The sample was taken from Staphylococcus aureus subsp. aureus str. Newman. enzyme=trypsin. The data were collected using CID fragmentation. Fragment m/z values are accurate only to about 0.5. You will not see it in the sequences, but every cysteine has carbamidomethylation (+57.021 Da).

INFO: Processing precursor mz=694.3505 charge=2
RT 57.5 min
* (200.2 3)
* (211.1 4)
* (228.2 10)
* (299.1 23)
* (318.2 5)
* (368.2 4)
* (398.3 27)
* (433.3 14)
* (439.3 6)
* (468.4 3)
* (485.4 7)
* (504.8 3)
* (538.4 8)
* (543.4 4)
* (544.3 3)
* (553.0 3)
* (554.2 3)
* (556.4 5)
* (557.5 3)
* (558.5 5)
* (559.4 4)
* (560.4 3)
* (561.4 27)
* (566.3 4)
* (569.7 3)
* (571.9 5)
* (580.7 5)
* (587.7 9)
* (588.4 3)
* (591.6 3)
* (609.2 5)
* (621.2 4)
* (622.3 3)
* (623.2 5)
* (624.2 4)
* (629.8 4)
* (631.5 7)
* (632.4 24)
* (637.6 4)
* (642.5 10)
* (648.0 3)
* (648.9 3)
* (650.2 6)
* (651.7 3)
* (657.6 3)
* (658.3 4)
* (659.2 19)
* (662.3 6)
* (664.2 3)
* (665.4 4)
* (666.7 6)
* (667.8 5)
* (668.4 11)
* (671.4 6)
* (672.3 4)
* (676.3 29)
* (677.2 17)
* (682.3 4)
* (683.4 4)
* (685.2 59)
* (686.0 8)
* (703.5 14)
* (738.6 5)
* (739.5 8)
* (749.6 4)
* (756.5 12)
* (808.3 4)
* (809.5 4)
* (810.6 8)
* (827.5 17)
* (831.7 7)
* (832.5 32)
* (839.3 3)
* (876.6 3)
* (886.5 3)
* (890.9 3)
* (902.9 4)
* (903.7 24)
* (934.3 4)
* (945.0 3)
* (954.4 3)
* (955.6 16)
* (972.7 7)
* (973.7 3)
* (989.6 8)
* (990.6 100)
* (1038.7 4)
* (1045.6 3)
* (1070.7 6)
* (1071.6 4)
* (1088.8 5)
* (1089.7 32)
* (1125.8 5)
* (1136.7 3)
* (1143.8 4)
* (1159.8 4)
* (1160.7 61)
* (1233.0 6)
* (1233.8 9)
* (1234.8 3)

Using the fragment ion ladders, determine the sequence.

Precursor record: m/z 694.3505 | charge 2+ | neutral mass 1386.686 Da.

With water plus a proton (19.018) as the starting point, the y ladder from the C-terminus reads:
y2 318.2: +299.2 = perhaps L/I + W (order unknown)
y3 433.3: +115.1 = D
y4 561.4: +128.1 = K/Q
y5 632.4: +71.0 = A
y6 703.5: +71.1 = A
y7 832.5: +129.0 = E
y8 903.7: +71.2 = A
y9 990.6: +86.9 = S
y10 1089.7: +99.1 = V
y11 1160.7: +71.0 = A
Going from the last y ion to the whole peptide (MH+): 227.0 = perhaps A + R, or K/Q + V, or L/I + N (order unknown)

Reading from the N-terminal end, the b series starts at a proton (1.007):
b2 228.2: +227.2 = perhaps A + R, or K/Q + V, or L/I + N (order unknown)
b3 299.1: +70.9 = A
b4 398.3: +99.2 = V
b5 485.4: +87.1 = S
b6 556.4: +71.0 = A
b8 756.5: +200.1 = perhaps A + E, or L/I + S, or T + V (order unknown)
b9 827.5: +71.0 = A
b10 955.6: +128.1 = K/Q
b11 1070.7: +115.1 = D
b12 1233.8: +163.1 = Y
Going from the last b ion to the whole peptide (MH+ minus water): 135.9 = a gap of unknown composition

Sequence with mass gaps: [gap 227.2]AVSAEAA(K/Q)DY[gap 135.9].

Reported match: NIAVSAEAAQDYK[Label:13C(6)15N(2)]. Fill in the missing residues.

The gap of 227.2 is NI, calculated 227.127.
The gap of 135.9 is K[Label:13C(6)15N(2)], calculated 136.109.
Its calculated mass is 1386.687 Da, and the precursor gives 1386.686.

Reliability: 99%
Labelled peaks:
a2: 200.2
b2: 228.2
b3: 299.1
y2: 318.2
b4: 398.3
y3: 433.3
b5-NH3: 468.4
b5: 485.4
b6-H2O: 538.4
y4-H2O: 543.4
b6: 556.4
y4: 561.4
y5: 632.4
b7-NH3: 668.4
parent-H2O²⁺: 685.2
y6: 703.5
b8-NH3: 739.5
b8: 756.5
b9: 827.5
y7: 832.5
y8-NH3: 886.5
y8: 903.7
b10: 955.6
y9: 990.6
b11: 1070.7
y10: 1089.7
y11: 1160.7
b12: 1233.8
b12+i: 1234.8